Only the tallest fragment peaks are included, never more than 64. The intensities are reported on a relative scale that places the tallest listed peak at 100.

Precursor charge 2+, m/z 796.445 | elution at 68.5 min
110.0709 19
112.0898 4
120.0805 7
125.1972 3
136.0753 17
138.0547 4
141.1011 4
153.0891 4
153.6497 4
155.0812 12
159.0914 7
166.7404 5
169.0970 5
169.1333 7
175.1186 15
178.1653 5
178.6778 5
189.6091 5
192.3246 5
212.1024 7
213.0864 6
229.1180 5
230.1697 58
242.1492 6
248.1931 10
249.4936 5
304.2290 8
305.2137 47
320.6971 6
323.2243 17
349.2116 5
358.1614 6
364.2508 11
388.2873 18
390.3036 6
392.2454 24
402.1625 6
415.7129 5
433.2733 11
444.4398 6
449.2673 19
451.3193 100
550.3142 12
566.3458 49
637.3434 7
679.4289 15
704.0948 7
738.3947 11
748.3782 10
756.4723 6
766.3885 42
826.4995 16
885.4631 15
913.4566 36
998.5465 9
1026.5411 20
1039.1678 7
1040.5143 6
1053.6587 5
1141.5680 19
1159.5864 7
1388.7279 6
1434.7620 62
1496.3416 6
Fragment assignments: 120.0805: imm(F) | 229.1180: int. LN(deam) | 305.2137: tag ion | 364.2508: a(1) | 392.2454: b(1) | 449.2673: b(2) | 451.3193: y(1) | 550.3142: b(3) | 566.3458: y(2) | 637.3434: b(4) | 679.4289: y(3) | 738.3947: a(5) | 748.3782: b(5)-18 | 766.3885: b(5) | 826.4995: y(4) | 885.4631: a(6) | 913.4566: b(6) | 998.5465: a(7) | 1026.5411: b(7) | 1141.5680: b(8)
Potential peptides:
  (tmtpro)-SGTSEFLN(deam)K(tmtpro) | 0.99
Modified residues: a TMTpro tag on the N-terminus, deamidation on N8 and a TMTpro tag on K9 | Formula: C58[13C]14H116N12[15N]4O23 | Bonds covered: 8 of 8 | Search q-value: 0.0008 | From protein: Endoplasmin (Hsp90b1, P08113) | Position in protein: 169-177 | Species: Mus musculus | Precursor neutral mass: 1590.875 Da

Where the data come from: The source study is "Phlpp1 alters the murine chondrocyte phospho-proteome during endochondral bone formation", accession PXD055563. The biological source of the sample is Mus musculus. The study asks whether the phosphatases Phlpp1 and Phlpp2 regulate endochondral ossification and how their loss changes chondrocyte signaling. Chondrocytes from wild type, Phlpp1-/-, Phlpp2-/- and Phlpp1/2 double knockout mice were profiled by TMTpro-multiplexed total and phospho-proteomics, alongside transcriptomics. Sample details: material: chondrocytes; extract: total protein (unenriched); fraction: 12. The digest was prepared with trypsin. Mass spectrometer: Orbitrap Fusion Lumos.